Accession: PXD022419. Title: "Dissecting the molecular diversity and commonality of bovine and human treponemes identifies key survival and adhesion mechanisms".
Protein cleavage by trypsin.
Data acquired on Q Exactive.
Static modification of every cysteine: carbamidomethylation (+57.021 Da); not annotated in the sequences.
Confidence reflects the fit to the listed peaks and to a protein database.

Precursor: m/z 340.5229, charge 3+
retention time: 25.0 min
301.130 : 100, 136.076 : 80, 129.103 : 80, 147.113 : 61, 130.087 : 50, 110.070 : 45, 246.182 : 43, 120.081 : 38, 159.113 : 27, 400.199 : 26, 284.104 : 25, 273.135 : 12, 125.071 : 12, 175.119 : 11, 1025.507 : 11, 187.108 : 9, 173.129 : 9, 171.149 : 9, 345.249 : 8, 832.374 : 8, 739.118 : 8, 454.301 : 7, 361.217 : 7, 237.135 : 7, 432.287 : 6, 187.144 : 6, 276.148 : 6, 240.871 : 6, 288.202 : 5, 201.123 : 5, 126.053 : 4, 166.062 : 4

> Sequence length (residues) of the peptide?
9 residues in total.

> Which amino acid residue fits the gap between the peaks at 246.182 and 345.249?
The separation is 99.067, consistent with valine (V) at residue mass 99.068.

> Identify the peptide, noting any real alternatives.
1. YHVSTSVVK: very strong

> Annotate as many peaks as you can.
110.07 (imm(H)) | 129.10 (y1-H2O) | 130.09 (y1-NH3) | 136.08 (imm(Y)) | 147.11 (y1) | 159.11 (int VS-CO) | 173.13 (y3++) | 187.11 (int VS) | 237.14 (int HV) | 246.18 (y2) | 273.14 (a2) | 301.13 (b2) | 345.25 (y3) | 400.20 (b3) | 432.29 (y4)

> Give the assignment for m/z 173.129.
The peak at m/z 173.129 is y3++: the last 3 residues (VVK), charge 2+.

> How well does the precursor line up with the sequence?
Error +2.1 ppm vs. calculated m/z 340.5222.

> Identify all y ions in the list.
y1, y2, y3 and y4.

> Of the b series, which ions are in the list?
b2 and b3.